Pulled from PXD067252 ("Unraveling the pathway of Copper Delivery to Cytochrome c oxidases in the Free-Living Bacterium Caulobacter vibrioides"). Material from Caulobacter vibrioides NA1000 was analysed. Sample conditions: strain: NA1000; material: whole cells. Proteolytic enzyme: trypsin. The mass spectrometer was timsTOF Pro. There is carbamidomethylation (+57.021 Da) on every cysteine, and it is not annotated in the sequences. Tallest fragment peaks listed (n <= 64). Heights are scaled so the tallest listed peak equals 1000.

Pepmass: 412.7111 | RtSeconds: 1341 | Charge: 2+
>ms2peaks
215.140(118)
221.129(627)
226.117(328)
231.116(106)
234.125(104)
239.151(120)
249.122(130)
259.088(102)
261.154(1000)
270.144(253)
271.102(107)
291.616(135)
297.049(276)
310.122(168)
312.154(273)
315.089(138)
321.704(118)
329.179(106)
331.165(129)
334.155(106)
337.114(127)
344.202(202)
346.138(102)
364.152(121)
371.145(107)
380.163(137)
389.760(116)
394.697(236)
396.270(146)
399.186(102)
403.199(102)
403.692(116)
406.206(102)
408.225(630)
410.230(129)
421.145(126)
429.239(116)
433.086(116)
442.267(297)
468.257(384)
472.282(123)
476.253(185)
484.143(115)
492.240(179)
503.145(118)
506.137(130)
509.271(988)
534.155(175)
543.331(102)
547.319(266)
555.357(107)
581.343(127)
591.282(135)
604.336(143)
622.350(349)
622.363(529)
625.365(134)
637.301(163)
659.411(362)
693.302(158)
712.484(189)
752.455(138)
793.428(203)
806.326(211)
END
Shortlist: {"SDLTFNK": "95%"}
Modified residues: none; Formula: C36H57N9O13; Calculated mass: 823.4076 Da; Intensity explained: 27%; Cleavages seen: 4 of 6; Taxon: Caulobacter vibrioides; Neutral mass: 823.408 Da; Order not fixed by the main ion series: S1-D2, N6-K7
Interpreted peaks: y2 (261.15), b4-H2O (399.19), y3 (408.23), int(LTFN) (476.25), y4-NH3 (492.24), y4 (509.27), y5-H2O (604.34), y5 (622.35)